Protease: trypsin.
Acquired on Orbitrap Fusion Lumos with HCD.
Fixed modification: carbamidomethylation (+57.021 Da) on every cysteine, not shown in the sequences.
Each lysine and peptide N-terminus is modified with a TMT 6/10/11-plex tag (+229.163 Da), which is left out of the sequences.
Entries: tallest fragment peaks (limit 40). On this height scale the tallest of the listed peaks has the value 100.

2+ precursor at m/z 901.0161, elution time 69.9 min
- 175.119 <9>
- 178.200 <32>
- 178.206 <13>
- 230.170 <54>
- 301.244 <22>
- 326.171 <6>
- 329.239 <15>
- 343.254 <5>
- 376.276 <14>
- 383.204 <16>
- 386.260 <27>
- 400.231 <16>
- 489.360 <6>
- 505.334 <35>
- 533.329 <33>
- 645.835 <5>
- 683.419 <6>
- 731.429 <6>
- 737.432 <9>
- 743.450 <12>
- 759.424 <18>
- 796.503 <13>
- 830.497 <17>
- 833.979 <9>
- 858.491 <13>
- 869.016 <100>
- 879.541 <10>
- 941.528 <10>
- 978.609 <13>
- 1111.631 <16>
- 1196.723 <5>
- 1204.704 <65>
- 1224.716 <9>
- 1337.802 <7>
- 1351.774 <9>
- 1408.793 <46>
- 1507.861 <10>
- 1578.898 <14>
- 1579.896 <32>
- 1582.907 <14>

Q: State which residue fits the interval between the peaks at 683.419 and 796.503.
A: Gap 113.084: leucine or isoleucine (L/I), residue mass 113.084.

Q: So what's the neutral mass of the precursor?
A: Evaluating 2 × (m/z − 1.00728) gives 1800.018 Da.

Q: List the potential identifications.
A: VGFPEVM[Oxidation]LGILPGAR, 99%

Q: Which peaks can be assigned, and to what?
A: y1 175.12; intact tag 230.17; a1 301.24; int. PEV 326.17; b1 329.24; y4-NH3 383.20; b2 386.26; y4 400.23; a3 505.33; b3 533.33; y7 683.42; a5 731.43; b5 759.42; y8 796.50; a6 830.50; b6 858.49; precursor-CH4SO²⁺ 869.02; y9-CH4SO 879.54; b7-CH4SO 941.53; y10-CH4SO 978.61; b9-CH4SO 1111.63; y12-CH4SO 1204.70; b10-CH4SO 1224.72; b11-CH4SO 1337.80; y13-CH4SO 1351.77; y14-CH4SO 1408.79

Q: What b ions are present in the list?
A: b1, b2, b3, b5 and b6.

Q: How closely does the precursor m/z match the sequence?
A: A theoretical m/z of 901.0158 puts the error at +0.3 ppm.

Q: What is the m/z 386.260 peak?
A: The signal at m/z 386.260 corresponds to b2, namely the first 2 residues (VG), charge 1+.